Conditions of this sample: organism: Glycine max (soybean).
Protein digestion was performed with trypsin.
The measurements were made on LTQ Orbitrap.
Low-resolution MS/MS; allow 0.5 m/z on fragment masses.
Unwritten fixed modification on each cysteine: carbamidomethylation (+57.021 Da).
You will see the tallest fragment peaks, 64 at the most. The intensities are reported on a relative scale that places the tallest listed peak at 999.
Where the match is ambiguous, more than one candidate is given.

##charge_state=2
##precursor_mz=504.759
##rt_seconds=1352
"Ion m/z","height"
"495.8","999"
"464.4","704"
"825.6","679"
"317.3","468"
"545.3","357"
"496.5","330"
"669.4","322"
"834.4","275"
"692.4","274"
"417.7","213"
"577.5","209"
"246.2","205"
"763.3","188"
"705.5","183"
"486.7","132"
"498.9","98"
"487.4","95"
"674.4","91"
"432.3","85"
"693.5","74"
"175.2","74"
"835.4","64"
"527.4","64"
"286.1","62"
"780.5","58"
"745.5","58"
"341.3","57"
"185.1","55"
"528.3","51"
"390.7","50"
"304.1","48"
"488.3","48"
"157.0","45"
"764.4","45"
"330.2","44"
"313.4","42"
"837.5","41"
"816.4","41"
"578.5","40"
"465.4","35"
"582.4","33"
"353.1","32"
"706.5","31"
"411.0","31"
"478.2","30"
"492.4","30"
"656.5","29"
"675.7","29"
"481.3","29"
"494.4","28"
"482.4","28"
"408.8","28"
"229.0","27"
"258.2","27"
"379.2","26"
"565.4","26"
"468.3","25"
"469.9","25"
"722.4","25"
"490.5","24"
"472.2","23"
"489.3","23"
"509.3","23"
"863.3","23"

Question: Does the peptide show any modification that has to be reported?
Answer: Modifications to report: none.

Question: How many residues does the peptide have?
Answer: 9 residues in total.

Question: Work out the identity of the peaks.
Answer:
ion	m/z
y2	246.2
b3-H2O	286.1
b3	304.1
y3	317.3
y7²⁺	417.7
b4	432.3
y4	464.4
y4 M+1	465.4
precursor-H2O²⁺	495.8
b5	545.3
y5	577.5
y5 M+1	578.5
b6-H2O	674.4
b6	692.4
b6 M+1	693.5
y6	705.5
y6 M+1	706.5
b7-H2O	745.5
b7	763.3
b7 M+1	764.4
b8 or y7	834.4

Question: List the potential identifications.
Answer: SSEQLFAAR
Confidence in the match: confident, 99%

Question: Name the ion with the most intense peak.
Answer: The peak at m/z 495.8 belongs to precursor-H2O²⁺, i.e. the whole peptide after loss of water.

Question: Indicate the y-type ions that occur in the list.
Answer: y2, y3, y4, y5, y6 and y7.